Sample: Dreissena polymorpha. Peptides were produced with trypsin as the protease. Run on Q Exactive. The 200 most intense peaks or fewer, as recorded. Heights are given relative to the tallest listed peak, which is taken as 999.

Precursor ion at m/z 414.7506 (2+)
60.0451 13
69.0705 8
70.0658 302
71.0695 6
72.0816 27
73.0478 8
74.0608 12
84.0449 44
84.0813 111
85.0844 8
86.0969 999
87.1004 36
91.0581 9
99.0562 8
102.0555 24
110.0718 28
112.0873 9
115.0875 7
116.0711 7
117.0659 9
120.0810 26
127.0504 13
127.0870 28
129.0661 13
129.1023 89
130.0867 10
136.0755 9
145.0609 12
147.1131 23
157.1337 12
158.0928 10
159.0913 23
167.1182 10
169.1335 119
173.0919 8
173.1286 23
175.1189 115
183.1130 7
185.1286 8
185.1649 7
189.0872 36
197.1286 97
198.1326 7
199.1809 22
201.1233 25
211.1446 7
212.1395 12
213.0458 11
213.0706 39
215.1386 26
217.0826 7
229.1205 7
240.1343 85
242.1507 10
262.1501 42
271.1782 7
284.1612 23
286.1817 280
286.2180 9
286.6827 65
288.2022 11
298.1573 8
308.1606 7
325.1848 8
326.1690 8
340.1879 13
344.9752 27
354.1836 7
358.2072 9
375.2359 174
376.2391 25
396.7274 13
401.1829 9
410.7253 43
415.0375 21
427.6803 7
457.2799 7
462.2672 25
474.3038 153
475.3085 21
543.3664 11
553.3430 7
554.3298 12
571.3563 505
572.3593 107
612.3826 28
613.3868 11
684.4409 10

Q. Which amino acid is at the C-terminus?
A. Arginine, written R.

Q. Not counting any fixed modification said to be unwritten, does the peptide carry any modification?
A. No reportable modification.

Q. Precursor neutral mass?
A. From (m/z − 1.00728) × 2 we get 827.487 Da.

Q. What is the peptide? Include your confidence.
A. GSLPVSIR
Est. probability: 99%
Lower-ranked matches: none

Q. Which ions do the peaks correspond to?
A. 60.0451 = Imm-S, 70.0658 = Imm-P, 71.0695 = Imm-P 13C, 72.0816 = Imm-V, 86.0969 = Imm-L/I, 87.1004 = Imm-L/I 13C, 112.0873 = Imm-R-NH3, 117.0659 = a2, 127.0504 = b2-H2O, 145.0609 = b2, 158.0928 = y1-NH3, 169.1335 = int PV-CO, 173.1286 = int SL-CO, 175.1189 = y1, 183.1130 = int SL-H2O, 197.1286 = int PV, 198.1326 = int PV 13C, 201.1233 = int SL, 211.1446 = int LP, 240.1343 = b3-H2O, 271.1782 = y2-NH3, 284.1612 = int PVS, 286.1817 = y5++, 286.6827 = y5++ 13C, 288.2022 = y2, 358.2072 = y3-NH3, 375.2359 = y3, 376.2391 = y3 13C, 457.2799 = y4-NH3, 474.3038 = y4, 475.3085 = y4 13C, 553.3430 = y5-H2O, 554.3298 = y5-NH3, 571.3563 = y5, 572.3593 = y5 13C, 684.4409 = y6